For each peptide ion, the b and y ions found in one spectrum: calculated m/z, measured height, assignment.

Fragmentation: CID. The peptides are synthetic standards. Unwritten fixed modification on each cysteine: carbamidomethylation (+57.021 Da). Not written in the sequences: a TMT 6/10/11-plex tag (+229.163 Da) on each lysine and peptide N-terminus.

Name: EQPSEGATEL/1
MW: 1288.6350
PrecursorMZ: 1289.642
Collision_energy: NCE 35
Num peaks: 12
359.213 2 b1+
487.271 43 b2+
584.324 4 b3+
619.293 1 y6+
671.356 14 b4+
800.399 56 b5+
803.378 26 y8+
857.420 28 b6+
928.457 49 b7+
931.437 6 y9+
1029.505 36 b8+
1158.548 100 b9+

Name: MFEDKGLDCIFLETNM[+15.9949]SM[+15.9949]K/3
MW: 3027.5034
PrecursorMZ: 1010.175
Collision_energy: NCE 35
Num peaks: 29
376.276 11 y1+
610.343 11 y3+
637.322 11 b3+
640.360 11 b7++
697.873 100 b8++
752.349 47 b4+
757.379 11 y4+
777.888 21 b9++
834.430 32 b10++
871.422 16 y5+
907.965 53 b11++
931.949 5 y13++
960.459 11 y14++
964.507 47 b12++
972.469 26 y6+
1029.028 37 b13++
1079.552 32 b14++
1101.512 21 y7+
1136.573 26 b15++
1139.088 37 y15++
1210.091 37 b16++
1214.596 11 y8+
1253.607 5 b17++
1327.125 5 b18++
1334.657 5 y18++
1361.664 16 y9+
1394.739 5 b8+
1634.779 16 y11+
1667.854 5 b10+

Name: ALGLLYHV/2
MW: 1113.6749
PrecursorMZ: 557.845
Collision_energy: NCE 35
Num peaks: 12
255.145 18 y2+
301.207 4 b1+
414.291 2 b2+
418.208 8 y3+
471.313 2 b3+
499.305 100 b7++
531.293 2 y4+
584.397 7 b4+
697.481 29 b5+
701.398 1 y6+
814.482 1 y7+
860.544 70 b6+

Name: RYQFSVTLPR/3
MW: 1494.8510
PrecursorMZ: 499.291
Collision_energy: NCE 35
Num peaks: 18
175.119 36 y1+
272.172 21 y2+
339.200 7 b3++
385.256 21 y3+
386.271 21 b1+
412.734 14 b4++
456.250 43 b5++
474.269 14 y8++
486.303 79 y4+
505.785 14 b6++
549.335 21 b2+
555.801 14 y9++
556.309 100 b7++
585.372 36 y5+
612.851 71 b8++
661.377 57 b9++
672.404 43 y6+
819.472 14 y7+

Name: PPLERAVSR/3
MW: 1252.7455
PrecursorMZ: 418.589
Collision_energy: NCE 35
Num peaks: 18
131.579 6 y2++
175.119 50 y1+
262.151 16 y2+
327.223 2 b1+
359.204 6 y6++
361.219 27 y3+
411.755 47 b5++
424.276 1 b2+
432.257 68 y4+
447.274 55 b6++
464.272 1 y8++
496.808 100 b7++
537.360 5 b3+
540.324 93 b8++
588.358 2 y5+
666.402 1 b4+
822.503 2 b5+
893.541 6 b6+